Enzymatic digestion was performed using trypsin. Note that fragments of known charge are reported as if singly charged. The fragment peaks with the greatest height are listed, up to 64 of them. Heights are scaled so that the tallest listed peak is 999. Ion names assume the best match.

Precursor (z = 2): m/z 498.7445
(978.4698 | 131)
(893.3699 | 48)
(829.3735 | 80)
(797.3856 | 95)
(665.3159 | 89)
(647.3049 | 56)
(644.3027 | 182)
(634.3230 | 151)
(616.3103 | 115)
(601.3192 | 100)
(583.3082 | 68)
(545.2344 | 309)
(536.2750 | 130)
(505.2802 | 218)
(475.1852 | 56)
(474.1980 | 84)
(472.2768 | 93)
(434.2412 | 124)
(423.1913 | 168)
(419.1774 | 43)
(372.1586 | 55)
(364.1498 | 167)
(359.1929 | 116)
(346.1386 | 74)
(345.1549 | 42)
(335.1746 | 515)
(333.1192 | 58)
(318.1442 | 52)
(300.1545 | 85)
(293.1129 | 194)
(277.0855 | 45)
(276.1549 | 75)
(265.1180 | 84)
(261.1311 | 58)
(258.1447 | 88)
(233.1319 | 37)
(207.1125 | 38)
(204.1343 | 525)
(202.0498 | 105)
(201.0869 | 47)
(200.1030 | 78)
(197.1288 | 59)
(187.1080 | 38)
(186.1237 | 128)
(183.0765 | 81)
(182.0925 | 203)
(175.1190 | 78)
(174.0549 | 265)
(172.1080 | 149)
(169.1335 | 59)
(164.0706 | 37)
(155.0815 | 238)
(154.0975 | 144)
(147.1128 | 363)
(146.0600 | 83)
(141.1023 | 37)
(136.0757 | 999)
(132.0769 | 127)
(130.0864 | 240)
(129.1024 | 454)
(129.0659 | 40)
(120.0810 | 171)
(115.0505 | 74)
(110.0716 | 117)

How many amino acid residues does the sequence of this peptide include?
Residue count: 9.

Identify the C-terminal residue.
Lysine, symbol K.

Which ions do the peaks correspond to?
147.1128 is y1 | 204.1343 is y2 | 335.1746 is y3 | 434.2412 is y4 | 505.2802 is y5 | 634.3230 is y6 | 797.3856 is y7 | 200.1030 is b2 | 129.1024 is y1-H2O | 130.0864 is y1-NH3 | 186.1237 is y2-H2O | 187.1080 is y2-NH3 | 318.1442 is y3-NH3 | 616.3103 is y6-H2O | 182.0925 is b2-H2O | 183.0765 is b2-NH3 | 345.1549 is b3-H2O | 346.1386 is b3-NH3 | 474.1980 is b4-H2O | 475.1852 is b4-NH3 | 545.2344 is b5-H2O | 644.3027 is b6-H2O | 172.1080 is a2 | 201.0869 is int. EA | 265.1180 is int. YE-CO | 293.1129 is int. YE | 300.1545 is int. EAV | 364.1498 is int. AYE | 136.0757 is immonium Y

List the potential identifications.
QAYEAVMGK - confident, 99%

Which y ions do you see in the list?
y1, y2, y3, y4, y5, y6 and y7.

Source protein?
DNA-directed RNA polymerase subunit (LOC118268830, A0A9R0D404, Spodoptera frugiperda), residues 354 to 362 (not unique: other genes encoding it, 1).

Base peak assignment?
Peak at m/z 136.0757, assigned immonium Y: the immonium ion of tyrosine.

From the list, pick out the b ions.
b2.